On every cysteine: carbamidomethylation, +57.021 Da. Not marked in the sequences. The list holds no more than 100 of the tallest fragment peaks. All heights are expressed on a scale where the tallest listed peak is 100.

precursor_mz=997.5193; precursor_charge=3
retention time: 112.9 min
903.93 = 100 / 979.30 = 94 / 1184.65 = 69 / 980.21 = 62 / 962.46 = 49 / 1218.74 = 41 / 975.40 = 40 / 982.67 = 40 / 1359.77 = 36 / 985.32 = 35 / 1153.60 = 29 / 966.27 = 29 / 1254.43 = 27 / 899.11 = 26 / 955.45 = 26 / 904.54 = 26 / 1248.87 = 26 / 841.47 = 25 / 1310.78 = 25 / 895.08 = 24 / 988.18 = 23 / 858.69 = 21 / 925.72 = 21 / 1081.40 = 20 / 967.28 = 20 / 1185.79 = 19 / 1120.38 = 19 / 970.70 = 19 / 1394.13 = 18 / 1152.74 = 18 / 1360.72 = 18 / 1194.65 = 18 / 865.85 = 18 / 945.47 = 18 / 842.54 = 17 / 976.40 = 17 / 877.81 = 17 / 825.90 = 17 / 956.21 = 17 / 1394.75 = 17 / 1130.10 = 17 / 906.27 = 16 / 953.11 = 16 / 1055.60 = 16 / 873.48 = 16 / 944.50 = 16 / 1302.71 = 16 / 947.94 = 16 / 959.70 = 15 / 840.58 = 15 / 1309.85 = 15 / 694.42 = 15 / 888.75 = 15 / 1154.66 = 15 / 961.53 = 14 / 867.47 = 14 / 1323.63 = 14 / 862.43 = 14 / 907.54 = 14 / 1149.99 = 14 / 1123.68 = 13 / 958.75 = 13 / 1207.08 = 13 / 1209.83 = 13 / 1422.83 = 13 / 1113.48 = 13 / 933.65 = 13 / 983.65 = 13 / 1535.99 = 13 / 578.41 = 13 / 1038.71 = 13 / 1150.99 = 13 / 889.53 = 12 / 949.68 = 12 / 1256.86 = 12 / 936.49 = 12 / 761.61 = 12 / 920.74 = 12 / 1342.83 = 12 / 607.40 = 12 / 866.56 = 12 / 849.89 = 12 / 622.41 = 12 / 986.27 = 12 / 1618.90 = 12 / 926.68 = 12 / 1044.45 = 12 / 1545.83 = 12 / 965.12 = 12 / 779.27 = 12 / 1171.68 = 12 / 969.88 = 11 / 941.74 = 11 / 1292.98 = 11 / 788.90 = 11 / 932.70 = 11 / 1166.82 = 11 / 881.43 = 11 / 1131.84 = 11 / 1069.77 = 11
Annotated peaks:
y6: 578.41
y9: 881.43
b16^2: 899.11
y17^2: 903.93
b17^2: 955.45
y18^2: 961.53
y10: 982.67
y10+i: 983.65
b19^2: 1055.60
y11: 1081.40
y21^2: 1149.99
b11: 1184.65
b11+i: 1185.79
y12: 1194.65
b22^2: 1207.08
y22^2: 1218.74
y23^2: 1254.43
y24^2: 1310.78
b26^2: 1394.13
b27^2: 1422.83
Top hit: VASILAHTLYDYPSHQLVTFGVTGTN[Deamidated]GK, 90%
Chemical formula: C136H208N34O42; Cleavages seen: 13 of 27; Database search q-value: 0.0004; From protein: UDP-N-acetylmuramoyl-L-alanyl-D-glutamate--L-lysine ligase (murE, P65479); Protein positions: 87-114; Neutral mass: 2989.536 Da

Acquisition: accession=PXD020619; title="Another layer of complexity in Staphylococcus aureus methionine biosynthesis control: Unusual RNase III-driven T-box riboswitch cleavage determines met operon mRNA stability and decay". Sampled organism(s): Staphylococcus aureus subsp. aureus str. Newman. The sample: strain: Newman; material: cells; medium: chemically defined medium without methionine; treatment: methionine addition after methionine deprivation; dose: 10 mM methionine; time: 60 min after methionine addition; method: Orbitrap Elite, label-free. The sample was digested using trypsin. Peptides were fragmented with CID. MS2 resolution: low (0.5 m/z tolerance).